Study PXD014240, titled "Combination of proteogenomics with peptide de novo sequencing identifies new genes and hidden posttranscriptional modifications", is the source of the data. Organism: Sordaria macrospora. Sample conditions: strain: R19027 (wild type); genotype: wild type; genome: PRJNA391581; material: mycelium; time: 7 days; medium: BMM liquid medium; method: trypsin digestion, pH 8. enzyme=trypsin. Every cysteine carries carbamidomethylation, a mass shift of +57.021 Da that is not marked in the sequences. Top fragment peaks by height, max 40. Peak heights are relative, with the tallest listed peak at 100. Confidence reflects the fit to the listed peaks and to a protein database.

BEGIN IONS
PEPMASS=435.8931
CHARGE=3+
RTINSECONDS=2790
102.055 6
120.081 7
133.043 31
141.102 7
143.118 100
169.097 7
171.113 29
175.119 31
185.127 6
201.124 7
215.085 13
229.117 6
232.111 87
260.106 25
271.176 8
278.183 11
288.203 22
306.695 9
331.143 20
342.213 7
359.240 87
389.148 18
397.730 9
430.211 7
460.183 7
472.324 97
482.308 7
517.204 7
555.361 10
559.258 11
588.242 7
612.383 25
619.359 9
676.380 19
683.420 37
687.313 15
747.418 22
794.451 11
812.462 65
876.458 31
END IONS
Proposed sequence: AVCVEAGM[Oxidation]IALR
Reliability: 0.99
Other possibilities: none close
Modifications: oxidation on M8 | Formula: C54H96N16O17S2 | Calculated mass: 1304.6581 Da | Precursor mass error: -0.5 ppm | Share of listed intensity explained: 90% | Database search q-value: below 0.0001 | Protein match: 26S proteasome regulatory subunit 6A (SMACR_07333, A0A8S8ZH55) | Protein positions: 419-430 | Protein's organism: Sordaria macrospora
Peak labels: y1 175.119, y2 288.203, y3 359.240, y4 472.324, y5 619.359, y6 676.380, y7 747.418, y8 876.458, b2 171.113, b3 331.143, b4 430.211, b5 559.258, b7 687.313, y2-NH3 271.176, y3-NH3 342.213, y5-CH4SO 555.361, y6-CH4SO 612.383, y7-CH4SO 683.420, y8-CH4SO 812.462, a2 143.118, int IA 185.127, int VE-CO 201.124, int VE 229.117, int VC-CO 232.111, int VC 260.106, int CVE 389.148, int CVEA 460.183, E immonium 102.055, C(cam) immonium 133.043